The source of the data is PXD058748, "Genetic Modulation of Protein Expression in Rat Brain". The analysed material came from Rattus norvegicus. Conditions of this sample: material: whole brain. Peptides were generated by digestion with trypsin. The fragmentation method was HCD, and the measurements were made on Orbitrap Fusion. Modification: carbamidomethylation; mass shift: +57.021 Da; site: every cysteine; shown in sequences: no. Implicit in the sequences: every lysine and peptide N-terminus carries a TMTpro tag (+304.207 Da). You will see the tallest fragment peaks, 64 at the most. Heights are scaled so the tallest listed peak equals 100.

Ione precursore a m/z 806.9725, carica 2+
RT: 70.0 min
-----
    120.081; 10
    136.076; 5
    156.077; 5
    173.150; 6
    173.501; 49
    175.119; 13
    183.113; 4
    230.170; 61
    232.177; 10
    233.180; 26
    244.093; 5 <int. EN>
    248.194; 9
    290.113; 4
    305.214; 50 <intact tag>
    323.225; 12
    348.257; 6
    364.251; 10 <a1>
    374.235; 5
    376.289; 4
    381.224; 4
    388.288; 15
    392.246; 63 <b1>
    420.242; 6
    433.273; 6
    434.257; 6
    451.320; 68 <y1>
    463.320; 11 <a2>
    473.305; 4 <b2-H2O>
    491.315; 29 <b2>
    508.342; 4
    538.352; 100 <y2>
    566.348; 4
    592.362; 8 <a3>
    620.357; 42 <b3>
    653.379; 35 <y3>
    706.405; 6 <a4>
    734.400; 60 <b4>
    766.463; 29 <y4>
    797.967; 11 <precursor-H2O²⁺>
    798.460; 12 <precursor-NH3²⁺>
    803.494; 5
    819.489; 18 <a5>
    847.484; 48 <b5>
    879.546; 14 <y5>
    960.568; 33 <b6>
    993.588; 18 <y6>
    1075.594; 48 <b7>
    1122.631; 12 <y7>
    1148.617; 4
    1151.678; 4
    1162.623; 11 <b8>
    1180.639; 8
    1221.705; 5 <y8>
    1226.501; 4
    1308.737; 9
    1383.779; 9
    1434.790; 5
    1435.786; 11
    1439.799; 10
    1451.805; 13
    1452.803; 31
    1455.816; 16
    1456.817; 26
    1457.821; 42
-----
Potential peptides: {"SVENLLDSK": "99%"}
Molecular formula: C58[13C]14H123N13[15N]4O23 | Mass error: -1.5 ppm | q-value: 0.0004 | Protein's organism: Rattus norvegicus